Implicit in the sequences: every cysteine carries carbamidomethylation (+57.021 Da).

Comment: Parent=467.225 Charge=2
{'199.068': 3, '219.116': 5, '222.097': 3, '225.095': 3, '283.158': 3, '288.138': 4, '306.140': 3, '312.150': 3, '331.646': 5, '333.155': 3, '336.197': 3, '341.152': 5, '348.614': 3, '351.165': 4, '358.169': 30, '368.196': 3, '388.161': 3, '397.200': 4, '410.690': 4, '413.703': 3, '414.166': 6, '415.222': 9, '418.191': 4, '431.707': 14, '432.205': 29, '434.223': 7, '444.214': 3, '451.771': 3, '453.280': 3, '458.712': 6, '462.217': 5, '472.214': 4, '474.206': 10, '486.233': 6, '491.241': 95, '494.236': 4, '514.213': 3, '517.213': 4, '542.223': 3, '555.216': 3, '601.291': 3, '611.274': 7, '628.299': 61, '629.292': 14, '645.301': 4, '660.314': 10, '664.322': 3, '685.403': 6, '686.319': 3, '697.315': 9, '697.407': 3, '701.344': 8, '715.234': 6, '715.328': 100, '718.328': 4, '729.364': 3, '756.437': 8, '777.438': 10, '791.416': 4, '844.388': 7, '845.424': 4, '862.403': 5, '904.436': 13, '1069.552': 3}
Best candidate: AFSHGCVR (0.99)
Theoretical neutral mass: 932.4287 Da | Share of listed intensity explained: 59% | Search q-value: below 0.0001 | Residues the ladder does not order: C6-R8
Marked peaks: b2+ 219.116; b3-H2O+ 288.138; b3+ 306.140; y6++ 358.169; y7++ 431.707; y3+ 434.223; prec-NH3++ 458.712; y4-NH3+ 474.206; y4+ 491.241; y5-NH3+ 611.274; y5+ 628.299; y6-H2O+ 697.315; y6+ 715.328; y7-H2O+ 844.388; y7+ 862.403

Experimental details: Origin (species): Flavobacterium johnsoniae. Digestion protease: trypsin. Acquisition was done on timsTOF Pro.